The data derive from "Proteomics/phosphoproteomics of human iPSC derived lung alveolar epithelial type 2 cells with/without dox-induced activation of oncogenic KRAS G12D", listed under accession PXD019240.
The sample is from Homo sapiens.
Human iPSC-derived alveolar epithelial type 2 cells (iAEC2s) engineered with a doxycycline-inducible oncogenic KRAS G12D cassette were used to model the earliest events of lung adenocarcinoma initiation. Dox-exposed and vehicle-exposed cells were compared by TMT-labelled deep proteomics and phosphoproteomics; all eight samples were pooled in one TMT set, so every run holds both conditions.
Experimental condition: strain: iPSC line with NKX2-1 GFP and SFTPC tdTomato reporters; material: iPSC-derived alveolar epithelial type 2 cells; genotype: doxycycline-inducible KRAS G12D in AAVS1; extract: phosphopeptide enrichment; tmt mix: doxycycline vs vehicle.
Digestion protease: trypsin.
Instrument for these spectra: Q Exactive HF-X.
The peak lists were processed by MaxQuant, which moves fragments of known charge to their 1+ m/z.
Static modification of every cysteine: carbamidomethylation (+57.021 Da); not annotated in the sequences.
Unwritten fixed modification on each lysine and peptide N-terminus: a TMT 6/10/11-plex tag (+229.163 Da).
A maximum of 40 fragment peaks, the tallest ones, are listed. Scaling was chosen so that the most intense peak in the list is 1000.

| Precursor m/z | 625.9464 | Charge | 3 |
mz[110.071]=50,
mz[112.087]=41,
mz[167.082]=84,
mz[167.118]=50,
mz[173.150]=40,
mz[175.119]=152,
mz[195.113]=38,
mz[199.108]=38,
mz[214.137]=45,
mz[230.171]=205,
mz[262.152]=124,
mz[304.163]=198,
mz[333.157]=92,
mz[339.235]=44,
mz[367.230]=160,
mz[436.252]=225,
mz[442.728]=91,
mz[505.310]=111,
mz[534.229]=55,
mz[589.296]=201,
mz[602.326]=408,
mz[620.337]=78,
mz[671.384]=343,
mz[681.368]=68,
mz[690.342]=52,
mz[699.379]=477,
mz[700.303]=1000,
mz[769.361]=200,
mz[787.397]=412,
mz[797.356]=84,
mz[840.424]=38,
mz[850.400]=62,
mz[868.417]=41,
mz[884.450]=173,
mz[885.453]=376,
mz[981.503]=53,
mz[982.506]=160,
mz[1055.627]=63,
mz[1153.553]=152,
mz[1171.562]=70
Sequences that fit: {"HS[Phospho]PS[Phospho]PPPPTPTESR": "99%"}
Modifications: phosphorylation on S2 and phosphorylation on S4
Calculated monoisotopic mass: 1874.8168 Da
Explained intensity: 51%
Cleavages seen: 9 of 13
Neutral mass: 1874.817 Da
Residues the ladder does not order: P3-P5, P10-E12
Assignments:
imm. H: 110.071
imm. R-NH3: 112.087
int PP-CO: 167.118
y1: 175.119
int PP: 195.113
int PT: 199.108
intact tag: 230.171
y2: 262.152
a1: 339.235
b1: 367.230
b2-H3PO4: 436.252
y8(2+): 442.728
b2: 534.229
y5: 589.296
y6: 690.342
b4-H3PO4: 700.303
y7: 787.397
b5-H3PO4: 797.356
y8: 884.450
y9: 981.503